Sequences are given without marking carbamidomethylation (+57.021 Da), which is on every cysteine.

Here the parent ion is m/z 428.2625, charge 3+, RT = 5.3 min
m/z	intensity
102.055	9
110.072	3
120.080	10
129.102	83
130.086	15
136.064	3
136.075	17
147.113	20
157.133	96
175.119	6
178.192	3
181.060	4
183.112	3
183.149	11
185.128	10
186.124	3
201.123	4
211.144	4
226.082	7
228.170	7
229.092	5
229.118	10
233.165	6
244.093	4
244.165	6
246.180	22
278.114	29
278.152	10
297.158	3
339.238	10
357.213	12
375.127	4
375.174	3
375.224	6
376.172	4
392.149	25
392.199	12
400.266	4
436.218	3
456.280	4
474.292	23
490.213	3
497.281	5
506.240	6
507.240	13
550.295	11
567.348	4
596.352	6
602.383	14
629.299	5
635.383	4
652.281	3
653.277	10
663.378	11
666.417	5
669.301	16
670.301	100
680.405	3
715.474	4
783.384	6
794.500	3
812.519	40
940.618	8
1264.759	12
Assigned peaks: 147.113: y1 | 246.180: y2 | 375.224: y3 | 474.292: y4 | 602.383: y5 | 715.474: y6 | 812.519: y7 | 940.618: y8 | 244.093: b2 | 129.102: y1-H2O | 130.086: y1-NH3 | 228.170: y2-H2O | 357.213: y3-H2O | 456.280: y4-H2O | 794.500: y7-H2O | 226.082: b2-H2O | 550.295: b5-H2O | 663.378: b6-H2O | 102.055: a1 | 339.238: internal KPI | 567.348: internal PIKVE | 666.417: internal PIKVEV
Best match: ENVKPIKVEVK - confident, 99%
Calculated mass: 1281.7656 Da
Bond coverage: 9 of 10
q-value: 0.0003
Order taken from the database: E1-N2

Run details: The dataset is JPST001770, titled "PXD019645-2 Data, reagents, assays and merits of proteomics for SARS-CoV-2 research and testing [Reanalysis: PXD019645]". Peptides were generated by digestion with trypsin. Mass spectrometer used: Orbitrap Fusion Lumos.